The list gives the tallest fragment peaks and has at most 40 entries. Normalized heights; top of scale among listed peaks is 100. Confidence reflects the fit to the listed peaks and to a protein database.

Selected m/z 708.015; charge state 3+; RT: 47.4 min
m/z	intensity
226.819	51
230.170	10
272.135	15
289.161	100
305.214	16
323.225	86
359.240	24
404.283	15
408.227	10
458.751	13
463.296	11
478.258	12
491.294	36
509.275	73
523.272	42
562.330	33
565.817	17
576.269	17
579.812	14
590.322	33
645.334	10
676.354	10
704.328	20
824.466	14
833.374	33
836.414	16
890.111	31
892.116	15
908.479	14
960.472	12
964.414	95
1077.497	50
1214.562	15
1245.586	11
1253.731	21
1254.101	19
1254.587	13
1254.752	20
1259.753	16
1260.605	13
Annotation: 272.14 -> y2-NH3 | 289.16 -> y2 | 305.21 -> tag ion | 523.27 -> b7++ | 576.27 -> y5 | 579.81 -> b8++ | 645.33 -> b9++ | 704.33 -> y6 | 833.37 -> y7 | 908.48 -> b6 | 964.41 -> y8 | 1077.50 -> y9 | 1214.56 -> y10
Candidate: (tmtpro)-TTGWSAHIMEQTADNR
Match probability: 0.90
Theoretical neutral mass: 2121.0234 Da
Explained intensity: 41%
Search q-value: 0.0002
Protein: Citrate synthase (cit, Q6MK98)
Position in protein: 350-365
Measured neutral mass: 2121.023 Da
Order taken from the database: T1-A6, T12-D14, N15-R16

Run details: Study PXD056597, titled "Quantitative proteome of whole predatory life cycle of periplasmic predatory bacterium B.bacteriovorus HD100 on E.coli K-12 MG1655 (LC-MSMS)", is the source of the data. The sample was obtained from Bdellovibrio bacteriovorus HD100. The protease here was trypsin. For these measurements the instrument was Orbitrap Fusion Lumos.